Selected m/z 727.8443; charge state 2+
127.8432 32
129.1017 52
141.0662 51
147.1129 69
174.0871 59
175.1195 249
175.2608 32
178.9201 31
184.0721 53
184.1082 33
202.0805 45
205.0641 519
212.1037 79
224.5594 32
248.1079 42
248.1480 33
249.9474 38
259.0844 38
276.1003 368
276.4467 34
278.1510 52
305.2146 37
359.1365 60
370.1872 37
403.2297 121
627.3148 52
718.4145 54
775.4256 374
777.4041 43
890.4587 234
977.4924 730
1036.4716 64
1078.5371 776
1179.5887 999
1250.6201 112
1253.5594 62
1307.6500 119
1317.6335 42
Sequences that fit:
#1 M(ox)GATTSDGTTILDR: 0.99
Mods: oxidation on M1
Calculated mass: 1453.6719 Da
Mass error: +1.5 ppm
Bonds covered: 10 of 13
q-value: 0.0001
Observed mass: 1453.674 Da
Residues whose order the peaks leave open: T9-I11, L12-D13
Marked peaks: y11 (1179.5887); y10 (1078.5371); y9 (977.4924); b2 (205.0641); y7 (775.4256); b3 (276.1003); y1 (175.1195); y8 (890.4587); y3 (403.2297); y13 (1307.6500); y12 (1250.6201); b3-CH4SO (212.1037); b4-H2O (359.1365); y6 (718.4145); b2-CH4SO (141.0662); a3 (248.1079)

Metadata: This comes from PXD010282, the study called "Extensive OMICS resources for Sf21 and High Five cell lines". Species in the dataset: Spodoptera frugiperda and Trichoplusia ni. The proteins underwent trypsin digestion. The software merged each recognised isotope cluster into one peak at charge 1.